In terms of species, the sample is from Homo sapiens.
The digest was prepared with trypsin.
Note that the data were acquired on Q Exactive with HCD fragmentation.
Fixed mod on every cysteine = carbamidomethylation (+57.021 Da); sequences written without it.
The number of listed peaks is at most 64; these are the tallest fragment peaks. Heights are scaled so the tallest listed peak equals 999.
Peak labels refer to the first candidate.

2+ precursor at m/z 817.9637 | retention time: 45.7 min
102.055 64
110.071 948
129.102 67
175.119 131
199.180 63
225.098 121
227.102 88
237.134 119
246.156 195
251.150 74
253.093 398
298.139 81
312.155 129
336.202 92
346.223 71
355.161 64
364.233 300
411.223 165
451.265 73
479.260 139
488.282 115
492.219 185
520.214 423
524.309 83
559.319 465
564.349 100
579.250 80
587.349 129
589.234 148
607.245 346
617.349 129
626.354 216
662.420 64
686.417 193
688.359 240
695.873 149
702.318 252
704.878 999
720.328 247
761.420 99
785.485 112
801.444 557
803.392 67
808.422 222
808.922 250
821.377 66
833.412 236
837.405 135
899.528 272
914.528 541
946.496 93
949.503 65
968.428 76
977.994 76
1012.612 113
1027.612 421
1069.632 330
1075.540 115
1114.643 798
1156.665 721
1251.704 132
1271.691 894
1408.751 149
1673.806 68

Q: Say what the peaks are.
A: 102.055 is Imm-E, 110.071 is Imm-H, 175.119 is y1, 199.180 is a2, 225.098 is int. HD-CO, 246.156 is y2, 251.150 is int. LH, 253.093 is int. HD, 346.223 is b3-H2O, 364.233 is b3, 451.265 is a4, 479.260 is b4, 488.282 is y4, 587.349 is y5, 686.417 is y6, 695.873 is y13-H2O++, 704.878 is y13++, 761.420 is y14++, 785.485 is y7, 833.412 is b8-NH3, 899.528 is y8, 949.503 is b9, 1012.612 is y9, 1069.632 is y10, 1156.665 is y11, 1271.691 is y12, 1408.751 is y13

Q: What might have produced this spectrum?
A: LLHDSGLNVVVLEAR
Assignment confidence: confident, 99%

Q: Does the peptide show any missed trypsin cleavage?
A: Missed sites: 0.

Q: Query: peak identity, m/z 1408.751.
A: That's y13 at m/z 1408.751, in other words the last 13 residues (HDSGLNVVVLEAR), charge 1+.

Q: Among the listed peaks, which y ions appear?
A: y1, y2, y4, y5, y6, y7, y8, y9, y10, y11, y12, y13 and y14.

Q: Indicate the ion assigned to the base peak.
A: Peak m/z 704.878 -> y13++: the last 13 residues (HDSGLNVVVLEAR), charge 2+.